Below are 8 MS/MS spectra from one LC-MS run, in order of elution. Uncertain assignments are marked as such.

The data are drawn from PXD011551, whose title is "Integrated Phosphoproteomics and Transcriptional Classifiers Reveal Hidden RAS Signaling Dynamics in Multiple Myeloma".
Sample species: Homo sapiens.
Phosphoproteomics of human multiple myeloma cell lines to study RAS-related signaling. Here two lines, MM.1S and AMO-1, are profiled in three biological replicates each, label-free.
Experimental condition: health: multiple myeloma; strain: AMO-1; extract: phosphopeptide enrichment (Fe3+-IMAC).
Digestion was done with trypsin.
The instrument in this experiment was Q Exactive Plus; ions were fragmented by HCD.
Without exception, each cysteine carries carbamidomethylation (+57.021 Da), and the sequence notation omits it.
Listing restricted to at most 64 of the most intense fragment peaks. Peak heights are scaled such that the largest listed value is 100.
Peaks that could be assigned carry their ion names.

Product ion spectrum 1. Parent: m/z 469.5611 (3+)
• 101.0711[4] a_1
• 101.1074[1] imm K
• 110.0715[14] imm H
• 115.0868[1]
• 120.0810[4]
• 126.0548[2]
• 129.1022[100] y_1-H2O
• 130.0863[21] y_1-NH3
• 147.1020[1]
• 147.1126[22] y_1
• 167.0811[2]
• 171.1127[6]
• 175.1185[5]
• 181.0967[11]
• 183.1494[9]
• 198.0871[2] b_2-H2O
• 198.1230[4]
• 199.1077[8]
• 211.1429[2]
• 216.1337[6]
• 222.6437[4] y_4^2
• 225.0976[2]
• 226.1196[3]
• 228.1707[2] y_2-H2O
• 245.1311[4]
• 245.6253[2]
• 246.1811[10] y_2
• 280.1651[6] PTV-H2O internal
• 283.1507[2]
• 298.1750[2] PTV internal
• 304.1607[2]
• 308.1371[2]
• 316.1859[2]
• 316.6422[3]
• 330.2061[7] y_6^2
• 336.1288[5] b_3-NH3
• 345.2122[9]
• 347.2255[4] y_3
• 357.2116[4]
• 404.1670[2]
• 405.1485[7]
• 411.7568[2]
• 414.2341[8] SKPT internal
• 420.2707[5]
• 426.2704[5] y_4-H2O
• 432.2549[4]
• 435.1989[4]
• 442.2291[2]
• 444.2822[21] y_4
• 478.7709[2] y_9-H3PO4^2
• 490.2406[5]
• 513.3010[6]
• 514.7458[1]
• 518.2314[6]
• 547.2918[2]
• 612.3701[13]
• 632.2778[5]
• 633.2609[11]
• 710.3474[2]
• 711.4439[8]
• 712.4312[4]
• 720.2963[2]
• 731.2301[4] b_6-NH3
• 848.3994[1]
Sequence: QSHS(+79.97)LDSKPTVK
How sure: 0.95
Monoisotopic mass: 1405.6603 Da | Error: +0.9 ppm | Source protein: Rho GTPase-activating protein 31 (ARHGAP31, Q2M1Z3) | Observed mass: 1405.661 Da | Order not shown by the fragments: Q1-D6, S7-K8

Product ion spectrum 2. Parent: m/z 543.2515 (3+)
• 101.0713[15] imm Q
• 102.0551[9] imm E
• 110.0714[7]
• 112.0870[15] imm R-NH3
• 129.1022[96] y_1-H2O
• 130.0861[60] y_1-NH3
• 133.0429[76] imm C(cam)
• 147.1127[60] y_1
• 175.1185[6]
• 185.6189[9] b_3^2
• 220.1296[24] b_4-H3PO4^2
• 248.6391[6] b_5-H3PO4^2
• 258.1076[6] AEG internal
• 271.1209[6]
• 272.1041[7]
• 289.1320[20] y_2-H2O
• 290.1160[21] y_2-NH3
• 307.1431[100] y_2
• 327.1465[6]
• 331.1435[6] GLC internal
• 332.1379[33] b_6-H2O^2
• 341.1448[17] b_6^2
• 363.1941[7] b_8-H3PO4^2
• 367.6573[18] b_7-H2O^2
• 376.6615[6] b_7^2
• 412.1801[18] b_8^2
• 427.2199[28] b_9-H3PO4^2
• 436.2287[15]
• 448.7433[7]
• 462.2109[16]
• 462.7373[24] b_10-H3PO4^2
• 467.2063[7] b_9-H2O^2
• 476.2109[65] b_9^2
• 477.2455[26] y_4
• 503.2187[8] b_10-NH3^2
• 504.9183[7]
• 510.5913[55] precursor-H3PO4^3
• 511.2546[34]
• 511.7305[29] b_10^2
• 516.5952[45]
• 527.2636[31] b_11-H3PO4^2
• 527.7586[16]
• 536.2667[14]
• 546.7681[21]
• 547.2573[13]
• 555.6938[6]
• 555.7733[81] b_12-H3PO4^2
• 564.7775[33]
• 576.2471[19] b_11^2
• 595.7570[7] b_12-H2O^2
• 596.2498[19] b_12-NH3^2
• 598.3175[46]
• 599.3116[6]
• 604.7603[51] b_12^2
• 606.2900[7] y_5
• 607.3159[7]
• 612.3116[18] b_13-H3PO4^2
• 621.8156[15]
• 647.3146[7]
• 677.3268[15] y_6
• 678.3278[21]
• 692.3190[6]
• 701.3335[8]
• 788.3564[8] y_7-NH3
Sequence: RGRS(+79.97)GSAAQAEGLCK
How sure: 0.90
Alternative assignments: RGRSGS(+79.97)AAQAEGLCK (prob. 0.05)
Localization is not certain.
Monoisotopic mass: 1626.7298 Da | Error: +1.8 ppm | Source protein: Dol-P-Man:Man(5)GlcNAc(2)-PP-Dol alpha-1,3-mannosyltransferase (ALG3, Q92685) | Observed mass: 1626.733 Da | Order not shown by the fragments: R1-R3, S4-S6

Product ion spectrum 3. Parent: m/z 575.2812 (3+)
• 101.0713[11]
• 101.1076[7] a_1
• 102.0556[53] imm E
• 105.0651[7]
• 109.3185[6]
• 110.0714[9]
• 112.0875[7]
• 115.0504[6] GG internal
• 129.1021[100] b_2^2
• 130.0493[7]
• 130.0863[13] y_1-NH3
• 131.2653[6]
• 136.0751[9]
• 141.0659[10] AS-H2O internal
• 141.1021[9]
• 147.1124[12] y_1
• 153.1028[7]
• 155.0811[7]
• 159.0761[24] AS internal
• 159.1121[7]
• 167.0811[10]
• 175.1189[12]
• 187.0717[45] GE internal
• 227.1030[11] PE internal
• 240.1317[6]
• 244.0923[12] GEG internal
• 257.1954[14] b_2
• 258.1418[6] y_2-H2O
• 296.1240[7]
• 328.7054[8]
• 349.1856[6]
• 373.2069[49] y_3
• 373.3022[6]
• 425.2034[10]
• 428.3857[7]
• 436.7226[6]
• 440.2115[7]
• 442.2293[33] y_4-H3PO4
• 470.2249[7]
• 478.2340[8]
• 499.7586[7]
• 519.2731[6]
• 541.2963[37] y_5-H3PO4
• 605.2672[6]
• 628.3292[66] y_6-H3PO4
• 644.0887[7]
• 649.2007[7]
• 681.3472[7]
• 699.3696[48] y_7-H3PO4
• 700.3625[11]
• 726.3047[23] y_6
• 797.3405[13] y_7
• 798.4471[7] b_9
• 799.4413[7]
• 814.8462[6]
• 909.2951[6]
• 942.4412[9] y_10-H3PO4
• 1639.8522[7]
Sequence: KKLGAGEGGEASVS(+79.97)PEK
How sure: 0.99
Monoisotopic mass: 1722.8189 Da | Error: +1.6 ppm | Source protein: Treacle protein (TCOF1, Q13428) | Observed mass: 1722.822 Da | Order not shown by the fragments: L3-G9, S12-S14, P15-E16

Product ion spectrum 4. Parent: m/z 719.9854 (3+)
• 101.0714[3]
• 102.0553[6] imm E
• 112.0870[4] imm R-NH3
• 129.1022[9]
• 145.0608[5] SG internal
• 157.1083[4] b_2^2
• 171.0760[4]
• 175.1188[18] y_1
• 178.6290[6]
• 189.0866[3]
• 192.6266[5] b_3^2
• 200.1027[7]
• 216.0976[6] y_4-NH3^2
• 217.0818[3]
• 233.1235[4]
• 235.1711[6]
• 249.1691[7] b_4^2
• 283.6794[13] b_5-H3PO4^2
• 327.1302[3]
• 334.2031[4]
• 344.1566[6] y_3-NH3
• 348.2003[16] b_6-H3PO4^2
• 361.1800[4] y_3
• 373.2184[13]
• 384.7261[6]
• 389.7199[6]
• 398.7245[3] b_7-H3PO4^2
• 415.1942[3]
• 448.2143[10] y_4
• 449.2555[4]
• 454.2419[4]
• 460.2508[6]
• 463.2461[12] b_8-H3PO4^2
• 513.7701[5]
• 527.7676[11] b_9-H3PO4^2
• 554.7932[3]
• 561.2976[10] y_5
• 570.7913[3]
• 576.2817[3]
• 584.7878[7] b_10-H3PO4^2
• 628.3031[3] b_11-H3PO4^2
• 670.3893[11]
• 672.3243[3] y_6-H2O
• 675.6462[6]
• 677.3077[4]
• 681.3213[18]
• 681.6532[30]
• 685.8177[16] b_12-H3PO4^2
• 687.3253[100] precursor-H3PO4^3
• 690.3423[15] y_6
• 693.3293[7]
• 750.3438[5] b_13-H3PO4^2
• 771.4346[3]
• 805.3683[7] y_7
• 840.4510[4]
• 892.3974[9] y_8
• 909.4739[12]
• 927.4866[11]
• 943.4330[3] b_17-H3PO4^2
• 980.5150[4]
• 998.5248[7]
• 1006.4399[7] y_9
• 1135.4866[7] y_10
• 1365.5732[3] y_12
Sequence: RRAIS(+79.97)ETEENSDELSGER
How sure: 0.99
Monoisotopic mass: 2156.9335 Da | Error: +0.4 ppm | Source protein: E3 ubiquitin-protein ligase Mdm2 (MDM2, Q00987) | Observed mass: 2156.934 Da | Order not shown by the fragments: S5-E6, T7-E8, G16-E17

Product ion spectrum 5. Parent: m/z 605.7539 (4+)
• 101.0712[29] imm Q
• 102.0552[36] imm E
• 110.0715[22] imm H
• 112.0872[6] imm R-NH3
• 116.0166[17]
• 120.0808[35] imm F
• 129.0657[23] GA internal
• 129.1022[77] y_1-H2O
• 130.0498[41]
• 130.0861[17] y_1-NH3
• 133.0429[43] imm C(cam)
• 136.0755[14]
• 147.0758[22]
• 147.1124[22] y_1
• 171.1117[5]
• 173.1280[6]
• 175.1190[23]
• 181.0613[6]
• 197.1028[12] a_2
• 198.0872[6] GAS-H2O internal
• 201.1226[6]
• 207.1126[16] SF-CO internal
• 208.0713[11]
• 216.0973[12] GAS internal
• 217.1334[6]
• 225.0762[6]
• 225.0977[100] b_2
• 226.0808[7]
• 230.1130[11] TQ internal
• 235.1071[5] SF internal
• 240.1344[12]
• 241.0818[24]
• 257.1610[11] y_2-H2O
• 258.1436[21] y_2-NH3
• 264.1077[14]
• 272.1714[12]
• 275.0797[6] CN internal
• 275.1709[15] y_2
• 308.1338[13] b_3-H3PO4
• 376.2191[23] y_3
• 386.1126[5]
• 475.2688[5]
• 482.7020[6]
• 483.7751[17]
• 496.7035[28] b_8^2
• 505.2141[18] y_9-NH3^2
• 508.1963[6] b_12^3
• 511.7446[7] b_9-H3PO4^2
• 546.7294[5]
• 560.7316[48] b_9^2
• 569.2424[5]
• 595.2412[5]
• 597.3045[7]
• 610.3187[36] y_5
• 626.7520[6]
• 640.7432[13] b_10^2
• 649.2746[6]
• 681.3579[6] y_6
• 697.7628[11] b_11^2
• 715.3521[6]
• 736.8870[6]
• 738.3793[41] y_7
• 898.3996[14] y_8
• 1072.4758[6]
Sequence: SHT(+79.97)GERPFQCNQCGASFTQK
How sure: 0.95
Monoisotopic mass: 2418.9835 Da | Error: +1.2 ppm | Observed mass: 2418.986 Da | Order not shown by the fragments: S1-H2, T3-F8, S16-F17

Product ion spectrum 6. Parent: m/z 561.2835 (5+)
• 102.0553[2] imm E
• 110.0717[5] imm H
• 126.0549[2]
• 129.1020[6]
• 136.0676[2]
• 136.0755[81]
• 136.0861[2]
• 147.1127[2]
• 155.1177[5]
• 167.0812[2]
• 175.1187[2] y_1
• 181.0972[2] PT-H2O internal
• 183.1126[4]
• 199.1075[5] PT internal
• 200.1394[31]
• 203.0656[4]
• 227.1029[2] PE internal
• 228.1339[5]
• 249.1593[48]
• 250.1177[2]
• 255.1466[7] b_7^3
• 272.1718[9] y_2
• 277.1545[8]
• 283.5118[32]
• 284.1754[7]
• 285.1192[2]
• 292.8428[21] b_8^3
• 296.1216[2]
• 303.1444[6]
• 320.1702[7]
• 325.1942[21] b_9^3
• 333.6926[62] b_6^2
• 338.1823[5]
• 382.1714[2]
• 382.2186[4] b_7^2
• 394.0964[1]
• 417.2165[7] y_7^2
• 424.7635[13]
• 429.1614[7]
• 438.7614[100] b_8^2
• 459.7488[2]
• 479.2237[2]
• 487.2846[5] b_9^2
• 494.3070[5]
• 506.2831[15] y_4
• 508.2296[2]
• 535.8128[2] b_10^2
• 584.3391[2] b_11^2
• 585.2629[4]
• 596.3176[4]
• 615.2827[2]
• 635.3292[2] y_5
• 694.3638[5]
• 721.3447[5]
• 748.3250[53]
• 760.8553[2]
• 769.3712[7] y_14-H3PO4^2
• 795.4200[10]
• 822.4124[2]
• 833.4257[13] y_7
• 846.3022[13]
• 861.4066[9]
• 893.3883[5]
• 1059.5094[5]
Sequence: RRPGAQPLPPPPPSQS(+79.97)PEPTEPHPR
How sure: 0.80
Alternative assignments: RRPGAQPLPPPPPS(+79.97)QSPEPTEPHPR (prob. 0.15)
Localization is not certain.
Source protein: Methyl-CpG-binding domain protein 1 (MBD1, Q9UIS9) | Observed mass: 2801.381 Da

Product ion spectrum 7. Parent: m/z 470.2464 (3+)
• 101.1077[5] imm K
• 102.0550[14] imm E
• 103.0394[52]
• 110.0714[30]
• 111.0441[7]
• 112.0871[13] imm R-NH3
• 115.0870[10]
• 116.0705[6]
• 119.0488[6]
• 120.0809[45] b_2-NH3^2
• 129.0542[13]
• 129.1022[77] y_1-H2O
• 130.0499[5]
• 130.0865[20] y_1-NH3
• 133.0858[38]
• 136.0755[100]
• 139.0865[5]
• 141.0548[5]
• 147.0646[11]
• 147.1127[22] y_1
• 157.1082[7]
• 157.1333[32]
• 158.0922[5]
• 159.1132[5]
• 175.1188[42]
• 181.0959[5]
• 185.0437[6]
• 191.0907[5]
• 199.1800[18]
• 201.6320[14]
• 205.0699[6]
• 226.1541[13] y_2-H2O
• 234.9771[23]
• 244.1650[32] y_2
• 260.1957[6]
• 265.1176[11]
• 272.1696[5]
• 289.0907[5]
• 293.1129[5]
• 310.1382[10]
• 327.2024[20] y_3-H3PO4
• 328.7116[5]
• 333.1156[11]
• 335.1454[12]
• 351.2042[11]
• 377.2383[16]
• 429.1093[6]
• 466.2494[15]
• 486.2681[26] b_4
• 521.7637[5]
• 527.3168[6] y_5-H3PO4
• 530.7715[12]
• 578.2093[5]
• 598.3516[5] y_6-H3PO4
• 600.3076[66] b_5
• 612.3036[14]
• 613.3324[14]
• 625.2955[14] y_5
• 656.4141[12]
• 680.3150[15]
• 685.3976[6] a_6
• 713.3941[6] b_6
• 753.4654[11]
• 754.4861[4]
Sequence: RVTENLASLT(+79.97)PK
How sure: 0.85
Alternative assignments: RVTENLAS(+79.97)LTPK (prob. 0.15)
Localization is not certain.
Monoisotopic mass: 1407.7123 Da | Error: +3.6 ppm | Source protein: Splicing factor ESS-2 homolog (ESS2, Q96DF8) | Observed mass: 1407.717 Da | Order not shown by the fragments: R1-E4, S8-T10

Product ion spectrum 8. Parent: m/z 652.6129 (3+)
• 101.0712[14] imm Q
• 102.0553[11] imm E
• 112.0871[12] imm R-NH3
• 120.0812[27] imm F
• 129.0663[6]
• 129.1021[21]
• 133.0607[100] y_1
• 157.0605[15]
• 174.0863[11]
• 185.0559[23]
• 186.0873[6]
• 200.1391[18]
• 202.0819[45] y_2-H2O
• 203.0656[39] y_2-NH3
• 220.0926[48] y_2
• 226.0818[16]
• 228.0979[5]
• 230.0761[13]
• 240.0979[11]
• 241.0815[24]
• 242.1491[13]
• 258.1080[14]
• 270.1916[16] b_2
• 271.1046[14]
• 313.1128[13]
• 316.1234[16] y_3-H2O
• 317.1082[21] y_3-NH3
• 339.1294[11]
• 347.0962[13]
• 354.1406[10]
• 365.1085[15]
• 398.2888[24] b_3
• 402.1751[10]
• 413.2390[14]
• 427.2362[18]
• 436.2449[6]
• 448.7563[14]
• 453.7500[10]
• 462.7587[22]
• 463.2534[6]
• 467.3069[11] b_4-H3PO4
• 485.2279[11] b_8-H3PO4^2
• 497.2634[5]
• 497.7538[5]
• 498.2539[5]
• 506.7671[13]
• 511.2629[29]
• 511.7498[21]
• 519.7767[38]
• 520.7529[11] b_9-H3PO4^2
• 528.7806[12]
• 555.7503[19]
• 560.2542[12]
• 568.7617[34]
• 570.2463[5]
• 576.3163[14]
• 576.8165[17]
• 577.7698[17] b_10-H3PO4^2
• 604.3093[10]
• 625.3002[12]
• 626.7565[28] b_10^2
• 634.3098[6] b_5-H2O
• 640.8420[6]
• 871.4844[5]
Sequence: RLKS(+79.97)STS(+79.97)FANIQENSN
How sure: 0.30
Alternative assignments: RLKSS(+79.97)TS(+79.97)FANIQENSN (prob. 0.25); RLKSST(+79.97)S(+79.97)FANIQENSN (prob. 0.15); RLKS(+79.97)ST(+79.97)SFANIQENSN (prob. 0.10); none of these (prob. 0.20)
Localization is not certain.
Source protein: Osteopetrosis-associated transmembrane protein 1 (OSTM1, Q86WC4) | Observed mass: 1954.817 Da